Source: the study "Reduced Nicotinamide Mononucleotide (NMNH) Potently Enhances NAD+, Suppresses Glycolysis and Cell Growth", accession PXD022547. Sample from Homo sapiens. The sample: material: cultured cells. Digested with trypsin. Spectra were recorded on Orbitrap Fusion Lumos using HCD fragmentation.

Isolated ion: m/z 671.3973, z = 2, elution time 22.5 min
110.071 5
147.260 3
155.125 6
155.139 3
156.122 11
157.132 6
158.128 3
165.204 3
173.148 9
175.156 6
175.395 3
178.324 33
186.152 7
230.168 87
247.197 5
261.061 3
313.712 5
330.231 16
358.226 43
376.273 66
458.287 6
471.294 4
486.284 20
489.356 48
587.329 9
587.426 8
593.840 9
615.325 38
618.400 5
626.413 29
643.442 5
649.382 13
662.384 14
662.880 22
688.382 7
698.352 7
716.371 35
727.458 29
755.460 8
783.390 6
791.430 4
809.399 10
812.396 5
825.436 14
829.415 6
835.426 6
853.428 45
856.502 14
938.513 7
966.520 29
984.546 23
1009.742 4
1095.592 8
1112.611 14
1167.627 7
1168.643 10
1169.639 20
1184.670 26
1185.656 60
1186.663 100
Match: [TMT6plex]-QQETHLK[TMT6plex] (confident, 99%)
PTMs: a TMT 6/10/11-plex tag on the N-terminus and a TMT 6/10/11-plex tag on K7; Chemical formula: C53[13C]8H102N14[15N]2O17; Theoretical neutral mass: 1340.7818 Da; Precursor mass error: -1.3 ppm; Explained intensity: 56%; Cleavages seen: 6 of 6; Protein: Alpha-taxilin (TXLNA, P40222); Neutral mass: 1340.780 Da
Peak identities: {"H immonium": 110.071, "tag ion": 230.168, "a(1)": 330.231, "b(1)": 358.226, "y(1)": 376.273, "a(2)": 458.287, "b(2)": 486.284, "y(2)": 489.356, "a(3)": 587.329, "b(3)": 615.325, "y(3)": 626.413, "p-H2O++": 662.384, "p-NH3++": 662.880, "a(4)": 688.382, "b(4)": 716.371, "y(4)": 727.458, "a(5)": 825.436, "b(5)-H2O": 835.426, "b(5)": 853.428, "y(5)": 856.502, "a(6)": 938.513, "b(6)": 966.520}